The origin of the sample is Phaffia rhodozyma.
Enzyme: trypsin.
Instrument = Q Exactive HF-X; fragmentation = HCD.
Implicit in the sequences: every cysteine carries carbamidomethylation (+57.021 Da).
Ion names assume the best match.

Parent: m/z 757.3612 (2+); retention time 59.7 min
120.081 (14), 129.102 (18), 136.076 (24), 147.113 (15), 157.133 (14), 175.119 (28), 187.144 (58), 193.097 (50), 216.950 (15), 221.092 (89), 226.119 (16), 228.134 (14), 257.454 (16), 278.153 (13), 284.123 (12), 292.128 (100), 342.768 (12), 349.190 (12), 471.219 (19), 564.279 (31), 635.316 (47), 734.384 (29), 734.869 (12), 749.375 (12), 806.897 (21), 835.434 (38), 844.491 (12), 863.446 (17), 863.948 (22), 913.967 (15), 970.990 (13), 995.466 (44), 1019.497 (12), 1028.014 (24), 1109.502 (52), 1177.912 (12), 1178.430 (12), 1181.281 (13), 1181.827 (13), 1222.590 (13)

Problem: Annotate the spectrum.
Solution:
147.113,y1 +K
278.153,y2 +M
349.190,y3 +A
564.279,y5 +SQ
635.316,y6 +A
734.384,y7 +V
835.434,y8 +T
995.466,y9 +C
1109.502,y10 +N
1222.590,y11 +L
221.092,b2 +GY
292.128,b3 +A
129.102,y1-H2O
193.097,a2
228.134,internal LN
136.076,imm. Y

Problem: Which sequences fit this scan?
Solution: {"GYALNCTVASQAMK": "99%"}

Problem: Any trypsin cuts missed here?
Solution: No missed cleavages.

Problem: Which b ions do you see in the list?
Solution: b2 and b3.

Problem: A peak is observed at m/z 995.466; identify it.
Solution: The ion y9 accounts for m/z 995.466: the last 9 residues (CTVASQAMK), charge 1+.